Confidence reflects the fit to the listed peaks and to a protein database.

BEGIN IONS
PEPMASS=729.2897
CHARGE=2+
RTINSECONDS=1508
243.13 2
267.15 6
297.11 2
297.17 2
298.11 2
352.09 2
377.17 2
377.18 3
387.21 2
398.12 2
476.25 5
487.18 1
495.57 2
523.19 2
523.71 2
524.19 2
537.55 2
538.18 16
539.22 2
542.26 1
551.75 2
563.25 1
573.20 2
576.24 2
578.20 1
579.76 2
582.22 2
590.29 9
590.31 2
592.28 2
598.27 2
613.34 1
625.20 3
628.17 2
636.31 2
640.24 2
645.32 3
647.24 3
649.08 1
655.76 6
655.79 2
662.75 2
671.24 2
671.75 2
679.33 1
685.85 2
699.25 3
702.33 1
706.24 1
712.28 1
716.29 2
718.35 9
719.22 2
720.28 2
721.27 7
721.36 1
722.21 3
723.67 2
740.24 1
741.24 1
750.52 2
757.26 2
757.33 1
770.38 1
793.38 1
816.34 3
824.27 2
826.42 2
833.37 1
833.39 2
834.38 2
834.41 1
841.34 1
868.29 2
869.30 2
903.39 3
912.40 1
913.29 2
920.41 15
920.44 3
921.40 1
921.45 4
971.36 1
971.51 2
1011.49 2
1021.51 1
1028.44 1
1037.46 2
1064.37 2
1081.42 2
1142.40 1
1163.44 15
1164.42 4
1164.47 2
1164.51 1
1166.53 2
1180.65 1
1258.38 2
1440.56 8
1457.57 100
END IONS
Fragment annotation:
267.15: a2
377.18: y3
476.25: y4
538.18: b3
582.22: y9(2+)
590.29: y5
625.20: b4
647.24: y10-NH3(2+)
655.76: y10(2+)
718.35: y6
720.28: precursor-H2O(2+)
722.21: b5-H2O
740.24: b5
816.34: y7-NH3
833.37: y7
868.29: b6
903.39: y8-NH3
920.41: y8
1064.37: b8-NH3
1081.42: b8
1163.44: y9
1457.57: precursor
ID: FFY[Phospho]SDQNVDSR
Chance of being right: 0.99
Formula: C61H85N16O24P | Calculated mass: 1456.5660 Da | Matched intensity: 58% | Bond coverage: 8 of 10 | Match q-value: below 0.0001 | Observed mass: 1456.565 Da | Stretches of unproven order: D9-R11

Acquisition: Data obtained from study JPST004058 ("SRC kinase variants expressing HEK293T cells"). The sample originates from Homo sapiens. Experimental condition: strain: HEK293T; material: cell lysate; extract: TiO2 phosphopeptide enrichment. The protease here was trypsin.